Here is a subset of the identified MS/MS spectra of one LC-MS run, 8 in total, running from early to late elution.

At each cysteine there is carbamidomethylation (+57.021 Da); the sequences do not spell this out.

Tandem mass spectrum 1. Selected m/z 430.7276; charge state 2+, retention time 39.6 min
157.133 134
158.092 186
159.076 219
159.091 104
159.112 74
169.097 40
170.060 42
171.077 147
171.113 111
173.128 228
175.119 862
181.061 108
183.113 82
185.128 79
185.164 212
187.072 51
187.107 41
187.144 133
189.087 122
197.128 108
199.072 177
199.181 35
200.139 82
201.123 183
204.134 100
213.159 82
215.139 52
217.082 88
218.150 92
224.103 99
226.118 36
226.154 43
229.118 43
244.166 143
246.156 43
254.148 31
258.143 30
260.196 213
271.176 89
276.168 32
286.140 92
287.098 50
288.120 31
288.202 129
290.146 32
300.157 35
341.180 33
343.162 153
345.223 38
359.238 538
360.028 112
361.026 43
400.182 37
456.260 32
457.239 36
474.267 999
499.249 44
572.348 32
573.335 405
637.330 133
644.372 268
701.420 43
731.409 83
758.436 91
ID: ESAVDAIR
Estimated probability: 99%
Close rivals: n/a
PTMs: none
Bond coverage: 7 of 7
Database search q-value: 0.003
Order not shown by the fragments: none
Fragment ions:
internal AI-CO 157.133
y1-NH3 158.092
internal SA 159.076
internal AV 171.113
y1 175.119
internal AI 185.128
internal DA 187.072
a2 189.087
b2-H2O 199.072
b2 217.082
internal SAV 258.143
y2-NH3 271.176
internal AVD 286.140
b3 288.120
y2 288.202
internal DAI 300.157
y3 359.238
y4-H2O 456.260
y4-NH3 457.239
y4 474.267
y5 573.335
y6 644.372
y7 731.409

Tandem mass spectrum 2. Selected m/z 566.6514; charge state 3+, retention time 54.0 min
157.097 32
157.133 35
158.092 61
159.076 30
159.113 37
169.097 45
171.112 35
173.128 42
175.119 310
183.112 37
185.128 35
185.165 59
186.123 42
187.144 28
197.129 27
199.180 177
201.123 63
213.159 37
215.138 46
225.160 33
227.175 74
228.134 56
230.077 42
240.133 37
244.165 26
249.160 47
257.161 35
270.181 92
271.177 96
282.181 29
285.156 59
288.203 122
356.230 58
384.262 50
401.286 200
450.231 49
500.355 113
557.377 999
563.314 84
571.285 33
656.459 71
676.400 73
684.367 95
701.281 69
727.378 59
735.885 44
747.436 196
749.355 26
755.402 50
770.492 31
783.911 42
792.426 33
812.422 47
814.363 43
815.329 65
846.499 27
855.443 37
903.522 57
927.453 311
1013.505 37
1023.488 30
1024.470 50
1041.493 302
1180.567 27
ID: LLDRGEAGDNVGVLLR with an M+1 precursor
Estimated probability: 99%
Close rivals: n/a
PTMs: none
Bond coverage: 12 of 15
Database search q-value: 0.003
Order not shown by the fragments: D3-E6
Fragment ions:
internal VG 157.097
y1-NH3 158.092
y1 175.119
internal VL-CO 185.165
a2 199.180
internal VL 213.159
b2 227.175
internal DN 230.077
internal GVL 270.181
y2-NH3 271.177
y2 288.203
y3-NH3 384.262
y3 401.286
y4 500.355
y5 557.377
b6 684.367
y14-NH3++ 727.378
y14++ 735.885
b7 755.402
y7 770.492
y15-NH3++ 783.911
y15++ 792.426
b8 812.422
b9 927.453
a10 1013.505
b10-H2O 1023.488
b10-NH3 1024.470
b10 1041.493
b12-NH3 1180.567

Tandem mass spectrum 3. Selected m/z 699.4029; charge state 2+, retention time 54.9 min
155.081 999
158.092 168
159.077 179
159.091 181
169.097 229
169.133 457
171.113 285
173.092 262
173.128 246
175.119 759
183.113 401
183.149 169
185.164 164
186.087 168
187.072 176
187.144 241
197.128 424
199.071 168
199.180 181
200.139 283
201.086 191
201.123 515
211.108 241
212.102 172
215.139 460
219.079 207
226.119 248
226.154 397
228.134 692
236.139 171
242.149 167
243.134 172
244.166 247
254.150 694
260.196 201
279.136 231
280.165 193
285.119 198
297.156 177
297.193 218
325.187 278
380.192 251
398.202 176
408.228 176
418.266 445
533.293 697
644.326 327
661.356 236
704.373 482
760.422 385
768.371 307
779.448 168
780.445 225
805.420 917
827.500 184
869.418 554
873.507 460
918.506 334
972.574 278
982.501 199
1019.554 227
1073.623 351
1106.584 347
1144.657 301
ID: GPVATVLVQN[Deamidated]GTLK
Estimated probability: 99%
Close rivals: n/a
PTMs: deamidation on N10
Bond coverage: 10 of 13
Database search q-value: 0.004
Order not shown by the fragments: G1-P2, G11-T12, L13-K14
Fragment ions:
b2 155.081
a3 226.154
b3-H2O 236.139
b3 254.150
y2 260.196
a4 297.193
b4 325.187
b5-H2O 408.228
y4 418.266
y5 533.293
y6-NH3 644.326
y6 661.356
y7 760.422
y8 873.507
y9 972.574
b11-H2O 1019.554
y10 1073.623
y11 1144.657

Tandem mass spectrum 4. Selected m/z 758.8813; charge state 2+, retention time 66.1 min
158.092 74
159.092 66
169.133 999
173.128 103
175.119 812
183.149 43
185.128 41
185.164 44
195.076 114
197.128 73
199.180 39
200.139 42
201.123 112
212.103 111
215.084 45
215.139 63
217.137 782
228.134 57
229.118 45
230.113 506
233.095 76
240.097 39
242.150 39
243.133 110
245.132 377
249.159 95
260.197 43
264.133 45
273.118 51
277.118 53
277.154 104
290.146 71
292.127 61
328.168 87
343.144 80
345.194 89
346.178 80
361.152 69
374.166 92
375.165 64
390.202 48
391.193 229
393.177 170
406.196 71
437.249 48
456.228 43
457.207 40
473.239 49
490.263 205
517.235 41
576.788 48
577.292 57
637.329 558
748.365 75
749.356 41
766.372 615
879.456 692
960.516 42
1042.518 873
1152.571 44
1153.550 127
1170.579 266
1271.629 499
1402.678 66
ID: LMTQYLEFVTDR with an M+1 precursor
Estimated probability: 99%
Close rivals: n/a
PTMs: none
Bond coverage: 11 of 11
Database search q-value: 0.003
Order not shown by the fragments: none
Fragment ions:
y1-NH3 158.092
internal VT-CO 173.128
y1 175.119
internal VT 201.123
internal TQ-H2O 212.103
internal MT-H2O 215.084
internal LE-CO 215.139
a2 217.137
internal TQ 230.113
internal MT 233.095
internal LE 243.133
b2 245.132
internal YL-CO 249.159
internal QY-CO 264.133
y2-NH3 273.118
internal EF 277.118
internal YL 277.154
y2 290.146
internal QY 292.127
b3-H2O 328.168
internal MTQ-H2O 343.144
b3 346.178
internal MTQ 361.152
y3-NH3 374.166
internal TQY-H2O 375.165
internal LEF 390.202
y3 391.193
internal TQY 393.177
internal YLE 406.196
b4-H2O 456.228
b4-NH3 457.207
y4-NH3 473.239
y4 490.263
y9-H2O++ 576.788
y9-H2O++ 13C 577.292
y5 637.329
y6-H2O 748.365
y6 766.372
y7 879.456
y8 1042.518
y9-H2O 1152.571
y9-NH3 1153.550
y9 1170.579
y10 1271.629
y11 1402.678

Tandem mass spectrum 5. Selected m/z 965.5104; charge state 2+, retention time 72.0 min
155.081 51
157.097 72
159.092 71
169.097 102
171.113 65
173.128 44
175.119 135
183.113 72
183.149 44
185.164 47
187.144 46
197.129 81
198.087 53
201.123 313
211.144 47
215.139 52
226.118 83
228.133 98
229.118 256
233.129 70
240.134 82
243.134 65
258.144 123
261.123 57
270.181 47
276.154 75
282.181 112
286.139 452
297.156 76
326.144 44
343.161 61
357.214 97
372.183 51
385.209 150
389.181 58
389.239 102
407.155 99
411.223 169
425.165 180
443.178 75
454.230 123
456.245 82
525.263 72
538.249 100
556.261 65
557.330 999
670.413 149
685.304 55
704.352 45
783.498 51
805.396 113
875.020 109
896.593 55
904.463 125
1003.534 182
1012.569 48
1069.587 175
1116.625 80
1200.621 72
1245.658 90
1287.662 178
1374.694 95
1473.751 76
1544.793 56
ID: DIGVASVAM[Oxidation]GGGDILPALEK with an M+1 precursor
Estimated probability: 99%
Close rivals: n/a
PTMs: oxidation on M9
Bond coverage: 12 of 19
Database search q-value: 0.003
Order not shown by the fragments: D1-I2, S6-V7, A8-M9, G11-D13, P16-A17, E19-K20
Fragment ions:
internal GV 157.097
internal PA 169.097
internal IG 171.113
internal LP-CO 183.149
a2 201.123
internal LP 211.144
internal LE-CO 215.139
internal GVA 228.133
b2 229.118
internal LE 243.134
a3 258.144
internal IGV 270.181
y2 276.154
internal LPA 282.181
b3 286.139
internal GGDI 343.161
a4 357.214
b4 385.209
y3 389.239
internal PALE 411.223
b5 456.245
b6-H2O 525.263
y5 557.330
y6 670.413
y7 783.498
y10 1012.569
y11 1069.587
y13 1287.662
y15 1473.751
y16 1544.793

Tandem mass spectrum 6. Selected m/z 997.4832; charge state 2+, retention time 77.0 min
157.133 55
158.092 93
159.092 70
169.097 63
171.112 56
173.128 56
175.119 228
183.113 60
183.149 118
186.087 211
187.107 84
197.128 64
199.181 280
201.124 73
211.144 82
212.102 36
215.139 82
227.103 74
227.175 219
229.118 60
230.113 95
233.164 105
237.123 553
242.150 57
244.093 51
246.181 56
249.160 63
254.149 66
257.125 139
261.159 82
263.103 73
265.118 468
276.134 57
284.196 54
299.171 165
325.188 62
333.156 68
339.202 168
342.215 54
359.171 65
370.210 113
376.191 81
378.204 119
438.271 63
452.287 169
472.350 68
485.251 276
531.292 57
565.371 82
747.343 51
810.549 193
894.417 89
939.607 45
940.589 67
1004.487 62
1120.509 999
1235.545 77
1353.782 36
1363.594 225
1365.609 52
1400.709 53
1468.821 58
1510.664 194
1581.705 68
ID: ILANAFGADPEFFDFYR with an M+1 precursor
Estimated probability: 98%
Close rivals: n/a
PTMs: none
Bond coverage: 10 of 16
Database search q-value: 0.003
Order not shown by the fragments: A3-N4, G7-A8, P10-E11, F13-D14, F15-Y16
Fragment ions:
y1-NH3 158.092
y1 175.119
a2 199.181
b2 227.175
internal GAD 244.093
internal ANA 257.125
internal AFG 276.134
internal LAN 299.171
internal NAF 333.156
internal LANA 370.210
y3 485.251
y5 747.343
y6 894.417
y8 1120.509
y9 1235.545
y11 1363.594
y12 1510.664
y13 1581.705

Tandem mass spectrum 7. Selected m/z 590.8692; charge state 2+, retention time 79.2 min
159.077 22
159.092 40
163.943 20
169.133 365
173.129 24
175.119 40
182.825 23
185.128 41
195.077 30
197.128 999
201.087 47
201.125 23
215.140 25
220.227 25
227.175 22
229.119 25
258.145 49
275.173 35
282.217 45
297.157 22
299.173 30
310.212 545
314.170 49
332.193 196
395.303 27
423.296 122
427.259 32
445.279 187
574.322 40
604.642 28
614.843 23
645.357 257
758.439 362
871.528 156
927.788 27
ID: [Delta:H(2)C(2)]-LGLLLAELGQK
Estimated probability: 90%
Close rivals: n/a
PTMs: an acetaldehyde adduct on the N-terminus
Bond coverage: 8 of 10
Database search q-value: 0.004
Order not shown by the fragments: L1-G2, Q10-K11
Fragment ions:
a2 169.133
internal LA 185.128
b2 197.128
internal AE 201.087
internal LL 227.175
y2-NH3 258.145
y2 275.173
a3 282.217
internal LGQ 299.173
b3 310.212
internal LAE 314.170
y3 332.193
a4 395.303
b4 423.296
y8-H2O++ 427.259
y4 445.279
y5 574.322
y6 645.357
y7 758.439
y8 871.528

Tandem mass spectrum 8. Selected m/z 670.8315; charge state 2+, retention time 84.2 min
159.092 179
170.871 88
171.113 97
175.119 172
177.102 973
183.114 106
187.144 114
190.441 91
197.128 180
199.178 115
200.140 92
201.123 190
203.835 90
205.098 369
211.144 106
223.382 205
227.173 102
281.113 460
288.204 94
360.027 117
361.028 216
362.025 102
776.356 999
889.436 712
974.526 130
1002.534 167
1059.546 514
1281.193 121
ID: DREIFDLLGFD with an M+1 precursor
Estimated probability: 85%
Close rivals: n/a
PTMs: none
Bond coverage: 4 of 10
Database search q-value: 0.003
Order not shown by the fragments: D1-D6, F10-D11
Fragment ions:
internal LG 171.113
internal GF-CO 177.102
internal LL-CO 199.178
internal GF 205.098
internal LL 227.173
y2 281.113
b6 776.356
b7 889.436
a8 974.526
b8 1002.534
b9 1059.546

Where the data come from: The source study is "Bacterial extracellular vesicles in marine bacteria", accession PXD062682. Survey of bacterial extracellular vesicles (BEVs) in surface waters along a South Pacific Ocean transect, comparing BEV protein cargo with the cellular metaproteome across oceanic provinces (upwelling, transition, gyre, western region). Conditions of this sample: organism: marine metagenome; setting: surface seawater, about 6 m depth, South Pacific Ocean. Proteins were digested with trypsin. The peptide ions were fragmented by HCD; the mass spectrometer was Q Exactive HF.